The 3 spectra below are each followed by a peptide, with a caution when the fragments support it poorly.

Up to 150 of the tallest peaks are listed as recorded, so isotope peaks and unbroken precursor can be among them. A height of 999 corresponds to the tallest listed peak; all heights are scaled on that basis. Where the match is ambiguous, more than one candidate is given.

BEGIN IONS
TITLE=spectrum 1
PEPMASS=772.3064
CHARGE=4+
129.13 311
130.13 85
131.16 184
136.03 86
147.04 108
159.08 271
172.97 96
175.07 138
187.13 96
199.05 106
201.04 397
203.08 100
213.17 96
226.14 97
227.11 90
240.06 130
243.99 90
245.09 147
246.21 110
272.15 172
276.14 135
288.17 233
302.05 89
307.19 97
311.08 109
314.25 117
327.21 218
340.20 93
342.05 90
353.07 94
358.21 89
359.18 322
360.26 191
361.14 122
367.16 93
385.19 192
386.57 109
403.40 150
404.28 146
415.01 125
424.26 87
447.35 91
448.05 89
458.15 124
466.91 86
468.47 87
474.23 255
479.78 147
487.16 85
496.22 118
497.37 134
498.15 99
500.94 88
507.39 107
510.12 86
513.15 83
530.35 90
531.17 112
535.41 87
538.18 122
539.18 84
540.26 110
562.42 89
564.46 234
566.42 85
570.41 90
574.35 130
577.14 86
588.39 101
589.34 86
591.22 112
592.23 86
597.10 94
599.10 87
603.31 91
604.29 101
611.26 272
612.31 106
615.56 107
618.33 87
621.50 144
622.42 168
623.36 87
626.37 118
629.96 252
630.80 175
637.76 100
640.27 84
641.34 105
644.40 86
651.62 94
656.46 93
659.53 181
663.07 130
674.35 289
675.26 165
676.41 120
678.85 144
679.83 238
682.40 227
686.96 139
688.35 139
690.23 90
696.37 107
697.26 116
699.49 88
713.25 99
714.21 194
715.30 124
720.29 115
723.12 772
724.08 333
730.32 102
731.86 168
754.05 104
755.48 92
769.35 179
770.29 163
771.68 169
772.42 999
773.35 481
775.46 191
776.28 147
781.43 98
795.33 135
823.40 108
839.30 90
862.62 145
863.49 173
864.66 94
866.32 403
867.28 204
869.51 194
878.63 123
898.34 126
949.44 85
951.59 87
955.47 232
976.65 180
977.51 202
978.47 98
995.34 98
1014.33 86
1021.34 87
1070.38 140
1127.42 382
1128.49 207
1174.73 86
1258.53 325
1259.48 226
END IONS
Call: RTS(ph)PSEGAM(ox)ANDESAEVMGDGESAHDSPR
Certainty: 0.70
Alternatives: RT(ph)SPSEGAM(ox)ANDESAEVMGDGESAHDSPR 0.20
Peak annotations for the leading candidate: 175.07 = y1, 272.15 = y2, 359.18 = y3, 474.23 = y4, 611.26 = y5, 682.40 = y6, 769.35 = y7, 898.34 = y8, 955.47 = y9, 1070.38 = y10, 1127.42 = y11, 564.46 = y11++, 1258.53 = y12, 629.96 = y12++, 795.33 = b7, 866.32 = b8, 327.21 = b3-H3PO4, 424.26 = b4-H3PO4, 640.27 = b6-H3PO4, 720.29 = b6-H2O, 995.34 = b9-H2O, 129.13 = a1, 612.31 = y5 isotope, 867.28 = b8 isotope, 1128.49 = y11 isotope, 1259.48 = y12 isotope

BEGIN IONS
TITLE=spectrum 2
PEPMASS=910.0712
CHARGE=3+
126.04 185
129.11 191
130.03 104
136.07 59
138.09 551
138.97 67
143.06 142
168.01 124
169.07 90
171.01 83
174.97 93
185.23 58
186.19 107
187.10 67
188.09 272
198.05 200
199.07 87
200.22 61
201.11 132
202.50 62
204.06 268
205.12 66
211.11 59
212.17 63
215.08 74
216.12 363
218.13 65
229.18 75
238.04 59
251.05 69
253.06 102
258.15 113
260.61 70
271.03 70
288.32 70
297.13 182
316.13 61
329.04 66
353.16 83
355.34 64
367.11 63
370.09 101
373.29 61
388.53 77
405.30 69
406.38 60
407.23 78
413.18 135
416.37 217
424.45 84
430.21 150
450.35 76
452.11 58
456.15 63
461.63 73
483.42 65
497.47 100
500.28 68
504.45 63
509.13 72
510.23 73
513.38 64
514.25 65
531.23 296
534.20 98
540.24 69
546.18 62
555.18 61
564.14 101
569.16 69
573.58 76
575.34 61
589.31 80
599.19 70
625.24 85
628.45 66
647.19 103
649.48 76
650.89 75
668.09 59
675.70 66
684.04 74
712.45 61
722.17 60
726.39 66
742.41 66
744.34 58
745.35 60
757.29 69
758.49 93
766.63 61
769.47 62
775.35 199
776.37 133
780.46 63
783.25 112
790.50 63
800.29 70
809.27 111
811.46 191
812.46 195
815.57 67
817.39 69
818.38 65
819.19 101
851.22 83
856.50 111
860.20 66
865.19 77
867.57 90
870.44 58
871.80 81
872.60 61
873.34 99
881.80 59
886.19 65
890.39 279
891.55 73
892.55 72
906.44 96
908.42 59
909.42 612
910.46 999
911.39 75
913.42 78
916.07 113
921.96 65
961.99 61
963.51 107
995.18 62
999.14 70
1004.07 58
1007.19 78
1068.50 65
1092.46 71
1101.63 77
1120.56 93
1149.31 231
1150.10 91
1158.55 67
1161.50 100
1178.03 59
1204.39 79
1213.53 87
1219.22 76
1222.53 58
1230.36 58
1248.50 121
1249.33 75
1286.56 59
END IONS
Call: unidentified

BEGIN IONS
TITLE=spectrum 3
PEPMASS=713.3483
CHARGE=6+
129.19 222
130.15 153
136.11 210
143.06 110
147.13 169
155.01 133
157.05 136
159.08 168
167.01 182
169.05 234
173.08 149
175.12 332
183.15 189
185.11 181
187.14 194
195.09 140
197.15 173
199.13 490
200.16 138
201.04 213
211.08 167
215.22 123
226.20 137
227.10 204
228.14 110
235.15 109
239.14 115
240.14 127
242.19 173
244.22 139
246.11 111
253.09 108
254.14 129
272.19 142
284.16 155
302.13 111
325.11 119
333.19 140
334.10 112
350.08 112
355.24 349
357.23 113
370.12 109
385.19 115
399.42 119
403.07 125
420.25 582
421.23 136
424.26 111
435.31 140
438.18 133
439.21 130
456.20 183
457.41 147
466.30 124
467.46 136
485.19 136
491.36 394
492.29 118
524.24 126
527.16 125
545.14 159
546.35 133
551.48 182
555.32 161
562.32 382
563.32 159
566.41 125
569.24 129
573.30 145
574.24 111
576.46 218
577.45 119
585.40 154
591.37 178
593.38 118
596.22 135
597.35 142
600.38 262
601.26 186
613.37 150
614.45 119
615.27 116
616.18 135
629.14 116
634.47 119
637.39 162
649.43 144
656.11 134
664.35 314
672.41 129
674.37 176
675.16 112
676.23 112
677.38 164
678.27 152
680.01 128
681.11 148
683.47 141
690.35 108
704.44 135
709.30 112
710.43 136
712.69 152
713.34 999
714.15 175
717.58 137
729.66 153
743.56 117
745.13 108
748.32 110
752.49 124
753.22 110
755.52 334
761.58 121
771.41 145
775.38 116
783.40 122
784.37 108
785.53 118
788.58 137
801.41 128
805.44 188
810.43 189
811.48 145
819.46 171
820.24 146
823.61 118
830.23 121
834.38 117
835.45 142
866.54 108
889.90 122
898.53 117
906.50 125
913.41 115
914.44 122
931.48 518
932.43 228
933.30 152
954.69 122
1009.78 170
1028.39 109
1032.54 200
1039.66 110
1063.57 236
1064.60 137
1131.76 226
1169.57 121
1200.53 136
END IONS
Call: LLQLTLEHDPHDSLGHGPVSDPSPLSS(ph)PVHTPSGQAASSAR
Certainty: 0.70
Alternatives: LLQLTLEHDPHDSLGHGPVSDPSPLS(ph)SPVHTPSGQAASSAR 0.15; LLQLTLEHDPHDSLGHGPVSDPS(ph)PLSSPVHTPSGQAASSAR 0.10
Peak annotations for the leading candidate: 175.12 = y1, 333.19 = y3, 420.25 = y4, 491.36 = y5, 562.32 = y6, 690.35 = y7, 834.38 = y9, 931.48 = y10, 1032.54 = y11, 1169.57 = y12, 227.10 = b2, 355.24 = b3, 1063.57 = b9, 835.45 = b15++, 1131.76 = b21++, 914.44 = y10-NH3, 199.13 = a2, 246.11 = y2 or y5++, 421.23 = y4 isotope, 492.29 = y5 isotope, 563.32 = y6 isotope, 932.43 = y10 isotope, 1064.60 = b9 isotope

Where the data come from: The material is from Mus musculus. Mass spectrometer: Orbitrap Fusion Lumos. MS2 resolution: low (0.5 m/z tolerance).